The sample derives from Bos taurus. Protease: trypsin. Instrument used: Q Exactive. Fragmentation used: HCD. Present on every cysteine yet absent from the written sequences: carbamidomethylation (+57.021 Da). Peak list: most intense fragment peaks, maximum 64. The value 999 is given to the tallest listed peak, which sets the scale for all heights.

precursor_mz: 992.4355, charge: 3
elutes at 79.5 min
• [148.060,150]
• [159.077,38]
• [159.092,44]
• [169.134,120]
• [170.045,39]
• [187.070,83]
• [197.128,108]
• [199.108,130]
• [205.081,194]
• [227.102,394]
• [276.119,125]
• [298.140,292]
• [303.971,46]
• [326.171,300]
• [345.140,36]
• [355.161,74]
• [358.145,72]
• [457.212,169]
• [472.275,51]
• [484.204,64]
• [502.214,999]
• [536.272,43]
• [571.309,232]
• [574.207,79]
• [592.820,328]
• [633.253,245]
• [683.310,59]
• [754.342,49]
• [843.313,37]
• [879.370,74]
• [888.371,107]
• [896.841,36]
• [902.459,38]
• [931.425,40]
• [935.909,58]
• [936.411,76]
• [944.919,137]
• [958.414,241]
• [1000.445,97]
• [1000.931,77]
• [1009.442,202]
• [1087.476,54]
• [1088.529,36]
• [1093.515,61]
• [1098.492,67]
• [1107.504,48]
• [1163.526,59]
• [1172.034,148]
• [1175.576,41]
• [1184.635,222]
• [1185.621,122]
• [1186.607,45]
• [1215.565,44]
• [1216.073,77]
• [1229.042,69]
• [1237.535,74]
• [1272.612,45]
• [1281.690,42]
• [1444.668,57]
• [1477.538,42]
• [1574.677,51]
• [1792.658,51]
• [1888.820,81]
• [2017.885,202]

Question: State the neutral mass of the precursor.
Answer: 2974.285 Da, i.e. (m/z − 1.00728) × 3.

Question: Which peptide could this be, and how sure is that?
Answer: TGGEGGDGPDVREEFASNIEPVEMPEAGE (confidence 0.99)

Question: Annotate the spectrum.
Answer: 502.21 (y5); 227.10 (internal EP); 326.17 (internal EPV); 298.14 (internal PEA); 633.25 (y6); 958.41 (y9); 1009.44 (b20++); 2017.89 (b20); 205.08 (y2); 457.21 (internal PVEM); 148.06 (y1); 1172.03 (b23++); 944.92 (b19++); 199.11 (internal EP-CO); 276.12 (y3); 169.13 (internal PV-CO); 197.13 (internal PV); 888.37 (b18++); 1000.45 (b20-H2O++); 187.07 (y2-H2O); 1888.82 (b19); 574.21 (b7); 1000.93 (b20-NH3++); 936.41 (b19-NH3++); 879.37 (b18-H2O++); 355.16 (internal PEAG); 1237.54 (b24++); 358.15 (internal EMP); 1229.04 (b24-NH3++); 1098.49 (b12); 484.20 (y5-H2O); 1163.53 (b23-NH3++); 683.31 (internal PVEMPE); 935.91 (b19-H2O++); 1087.48 (y10); 1574.68 (b16); 1107.50 (b22++); 159.08 (b2); 843.31 (b10); 345.14 (b4)